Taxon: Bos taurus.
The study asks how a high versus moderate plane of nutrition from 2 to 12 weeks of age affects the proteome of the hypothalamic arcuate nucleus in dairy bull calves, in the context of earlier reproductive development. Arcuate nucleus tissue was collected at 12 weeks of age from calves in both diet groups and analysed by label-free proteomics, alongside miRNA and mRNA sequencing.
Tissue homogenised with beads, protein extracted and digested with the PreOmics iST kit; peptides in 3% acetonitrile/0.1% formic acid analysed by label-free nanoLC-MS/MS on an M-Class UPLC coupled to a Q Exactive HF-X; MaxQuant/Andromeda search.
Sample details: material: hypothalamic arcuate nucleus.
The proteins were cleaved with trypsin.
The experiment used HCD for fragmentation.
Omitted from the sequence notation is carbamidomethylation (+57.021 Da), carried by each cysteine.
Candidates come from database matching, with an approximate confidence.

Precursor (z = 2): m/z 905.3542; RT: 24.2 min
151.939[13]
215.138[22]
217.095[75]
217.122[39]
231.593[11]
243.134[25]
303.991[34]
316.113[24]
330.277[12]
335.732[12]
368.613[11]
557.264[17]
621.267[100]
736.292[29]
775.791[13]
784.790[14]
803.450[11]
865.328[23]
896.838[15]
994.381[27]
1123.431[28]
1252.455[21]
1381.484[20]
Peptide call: LEGEEEEEEDPDRSM(ox) (0.85) or LEGEEEEEEDP(ox)DRSM (0.15)
Modified residues: oxidation on M15
Molecular formula: C70H108N18O36S
Precursor error: +2.4 ppm
Share of listed intensity explained: 59%
Bond coverage: 8 of 14
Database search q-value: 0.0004
From protein: Chromogranin-A (CHGA, P05059)
Species: Bos taurus
Peptide ends: one end was not made by the enzyme
Stretches of unproven order: L1-E2, G3-E4, P11-M15
Annotation (top candidate):
y5: 621.267
y6: 736.292
y9: 1123.431
y8: 994.381
b2: 243.134
int. EGE: 316.113
y7: 865.328
a2: 215.138
y10: 1252.455
y11: 1381.484
y5-CH4SO: 557.264
parent-NH3^2: 896.838